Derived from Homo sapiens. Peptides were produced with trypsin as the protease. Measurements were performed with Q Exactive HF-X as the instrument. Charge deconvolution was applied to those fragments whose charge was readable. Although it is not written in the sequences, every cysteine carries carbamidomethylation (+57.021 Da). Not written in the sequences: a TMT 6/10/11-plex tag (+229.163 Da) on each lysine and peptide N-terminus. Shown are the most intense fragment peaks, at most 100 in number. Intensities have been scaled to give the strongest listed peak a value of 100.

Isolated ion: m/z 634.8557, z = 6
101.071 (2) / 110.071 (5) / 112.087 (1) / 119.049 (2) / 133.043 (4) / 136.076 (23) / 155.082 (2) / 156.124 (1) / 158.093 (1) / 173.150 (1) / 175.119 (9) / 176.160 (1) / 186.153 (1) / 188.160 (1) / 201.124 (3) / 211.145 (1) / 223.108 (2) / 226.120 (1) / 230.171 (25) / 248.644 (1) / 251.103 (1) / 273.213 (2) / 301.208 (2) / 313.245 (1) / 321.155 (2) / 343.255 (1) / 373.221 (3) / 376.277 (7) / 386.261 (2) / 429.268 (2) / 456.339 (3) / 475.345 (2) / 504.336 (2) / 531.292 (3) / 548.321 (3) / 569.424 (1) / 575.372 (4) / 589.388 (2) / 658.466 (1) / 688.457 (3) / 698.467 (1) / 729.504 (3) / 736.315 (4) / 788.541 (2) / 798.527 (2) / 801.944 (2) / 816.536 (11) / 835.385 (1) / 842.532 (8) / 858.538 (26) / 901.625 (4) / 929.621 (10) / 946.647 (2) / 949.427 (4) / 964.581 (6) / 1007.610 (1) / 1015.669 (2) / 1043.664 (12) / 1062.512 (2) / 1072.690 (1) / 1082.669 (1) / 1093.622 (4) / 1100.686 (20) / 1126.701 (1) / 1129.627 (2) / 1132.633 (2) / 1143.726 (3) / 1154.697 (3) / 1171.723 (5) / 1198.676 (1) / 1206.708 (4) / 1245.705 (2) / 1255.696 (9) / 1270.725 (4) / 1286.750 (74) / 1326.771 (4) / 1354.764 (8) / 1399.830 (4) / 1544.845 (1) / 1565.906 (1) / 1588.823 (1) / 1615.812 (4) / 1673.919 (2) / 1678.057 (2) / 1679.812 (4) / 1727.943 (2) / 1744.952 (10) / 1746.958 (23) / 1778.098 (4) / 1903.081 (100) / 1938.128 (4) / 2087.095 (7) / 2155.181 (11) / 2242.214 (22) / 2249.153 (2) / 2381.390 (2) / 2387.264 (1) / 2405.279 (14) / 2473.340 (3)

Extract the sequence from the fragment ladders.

The precursor is at m/z 634.8557, its charge is 6+, and its neutral mass is 3803.091 Da.

y series | from C-terminus | start H2O + H+ (19.018):
y1 175.119: +156.101 = R
y3 373.221: +198.102 = tentatively P + T, order unknown
y(n) 964.581: +591.360 = a gap, left open
y(n) 1093.622: +129.041 = E
y(n) 1206.708: +113.086 = L/I
y(n) 1778.098: +571.390 = a gap, left open
y(n) 1938.128: +160.030 = C(+57.02)
y(n) 2155.181: +217.053 = tentatively C(+57.02) + G, order unknown
y(n) 2242.214: +87.033 = S
y(n) 2405.279: +163.065 = Y
What is left from the last y ion to MH+: 1398.82 = a gap, left open

b ladder as read from the N-terminus, with a proton (1.007) as the base:
b1 301.208: +300.201 = A with the terminal +229.16
b2 658.466: +357.258 = K(+229.16)
b3 729.504: +71.038 = A
b4 816.536: +87.032 = S
b5 929.621: +113.085 = L/I
b6 1043.664: +114.043 = N
b7 1100.686: +57.022 = G
b8 1171.723: +71.037 = A
b9 1286.750: +115.027 = D
b10 1399.830: +113.080 = L/I

Result: AKASLNGADLYS[217.053]C[571.390]LE[591.360][198.102]R, incomplete where a mass is shown. Mass does not tell L from I, so L stands for either.

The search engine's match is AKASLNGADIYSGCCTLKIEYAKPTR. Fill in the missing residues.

- GC[Carbamidomethyl]: calculated 217.052, observed 217.053
- TLK[TMT6plex]: calculated 571.390, observed 571.390
- YAK[TMT6plex]: calculated 591.358, observed 591.360
- PT: calculated 198.100, observed 198.102
Peptide mass: 3803.089 Da (calculated).

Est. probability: 99%
Peak labels: 175.119: y1, 373.221: y3, 964.581: y6, 1093.622: y7, 1206.708: y8, 1778.098: y11, 1938.128: y12, 2155.181: y14, 2242.214: y15, 2405.279: y16, 301.208: b1, 658.466: b2, 729.504: b3, 816.536: b4, 929.621: b5, 1043.664: b6, 1100.686: b7, 1171.723: b8, 1286.750: b9, 1399.830: b10, 158.093: y1-NH3, 2387.264: y16-H2O, 798.527: b4-H2O, 1082.669: b7-H2O, 1154.697: b8-NH3, 273.213: a1, 788.541: a4, 901.625: a5, 1015.669: a6, 1072.690: a7, 1143.726: a8, 201.124: int SL, 223.108: int YS-CO, 251.103: int YS, 112.087: Imm-R-NH3, 133.043: Imm-C(cam), 136.076: Imm-Y, 230.171: intact tag